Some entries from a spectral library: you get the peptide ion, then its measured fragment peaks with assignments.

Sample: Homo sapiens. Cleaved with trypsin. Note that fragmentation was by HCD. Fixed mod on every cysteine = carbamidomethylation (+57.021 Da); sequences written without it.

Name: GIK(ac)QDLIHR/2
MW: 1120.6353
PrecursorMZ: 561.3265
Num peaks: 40
110.071 7 imm. H
120.080 5
126.091 75 imm. K(ac)-NH3
129.102 16
143.118 72 a2+
147.112 5
171.112 19 b2+
173.128 6
175.119 45 y1+
185.164 45
188.139 22
201.123 7
204.134 5
213.159 45
299.170 20 K(ac)Q internal
312.178 50 y2+
312.228 7
341.218 37 b3+
367.197 11
414.197 13 K(ac)QD internal
425.261 32 y3+
458.752 22
476.271 71 y7++
482.225 5
527.283 7 IK(ac)QD internal
532.811 6 y8++
538.346 47 y4+
543.808 6
552.815 5 p-NH3++
610.284 5
653.371 72 y5+
697.306 27
763.418 8 y6-H2O+
764.403 19 y6-NH3+
781.428 100 y6+
810.392 28
909.465 39
934.517 6
947.530 6 b8+
951.534 64 y7+
Match confidence: near certain, 99%

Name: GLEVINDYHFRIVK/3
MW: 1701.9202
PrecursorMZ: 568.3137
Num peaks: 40
102.055 18 imm. E
110.071 6 imm. H
120.080 16 imm. F
129.102 10 y1-H2O+
130.087 8 y1-NH3+
143.118 100 a2+
147.112 16 y1+
171.112 44 b2+
173.129 13
183.114 6
185.165 8
201.123 24 EV-CO internal
229.119 13 EV internal
230.077 6 ND internal
233.165 17
237.124 8
246.181 7 y2+
300.154 17 b3+
330.182 7
481.788 9 y7++
539.297 7 y8++
596.318 23 y9++
601.811 8
622.313 12
652.856 56 y10++
661.525 6
662.446 9 y5+
702.392 36 y11++
719.437 6
722.379 7
735.365 6
757.907 23 y12-H2O++
766.911 42 y12++
799.512 10
963.577 6
1078.616 7
1130.554 10
1191.677 15
1209.095 6
1243.647 7
Match confidence: near certain, 99%